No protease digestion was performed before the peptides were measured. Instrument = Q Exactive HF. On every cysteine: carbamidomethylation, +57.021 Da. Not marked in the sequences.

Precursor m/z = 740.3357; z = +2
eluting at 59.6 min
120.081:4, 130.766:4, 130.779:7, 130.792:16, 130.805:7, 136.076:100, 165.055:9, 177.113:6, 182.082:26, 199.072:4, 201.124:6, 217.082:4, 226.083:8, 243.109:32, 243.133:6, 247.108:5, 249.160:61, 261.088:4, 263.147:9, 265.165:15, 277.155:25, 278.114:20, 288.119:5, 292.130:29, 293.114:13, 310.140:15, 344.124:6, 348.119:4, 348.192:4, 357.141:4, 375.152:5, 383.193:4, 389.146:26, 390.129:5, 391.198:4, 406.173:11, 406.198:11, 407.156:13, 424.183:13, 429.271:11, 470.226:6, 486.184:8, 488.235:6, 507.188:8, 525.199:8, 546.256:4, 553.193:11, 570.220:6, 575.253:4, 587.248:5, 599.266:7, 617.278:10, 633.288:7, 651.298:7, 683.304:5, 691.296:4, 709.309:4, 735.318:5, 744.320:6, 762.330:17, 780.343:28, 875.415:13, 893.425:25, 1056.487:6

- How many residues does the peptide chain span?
  It has 12 residues.

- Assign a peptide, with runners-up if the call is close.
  {"YLESSEALYNQY": 0.99}

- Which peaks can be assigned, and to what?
  136.08 = imm(Y) | 182.08 = y1+ | 199.07 = internal ES-H2O | 217.08 = internal ES | 243.11 = internal NQ | 243.13 = internal LE | 249.16 = a2+ | 277.16 = b2+ | 278.11 = internal YN | 288.12 = internal SEA | 292.13 = y2-H2O+ | 293.11 = y2-NH3+ | 310.14 = y2+ | 348.19 = internal ALY | 375.15 = internal SSEA | 391.20 = internal LYN | 406.17 = y3-H2O+ | 406.20 = b3+ | 407.16 = y3-NH3+ | 424.18 = y3+ | 570.22 = y4-NH3+ | 587.25 = y4+ | 683.30 = y5-NH3+ | 691.30 = b6-H2O+ | 709.31 = b6+ | 762.33 = b7-H2O+ | 780.34 = b7+ | 875.42 = b8-H2O+ | 893.43 = b8+ | 1056.49 = b9+

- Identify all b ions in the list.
  b2, b3, b6, b7, b8 and b9.

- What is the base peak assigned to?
  That peak, m/z 136.076, is imm(Y): the immonium ion of tyrosine.

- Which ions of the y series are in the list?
  y1, y2, y3 and y4.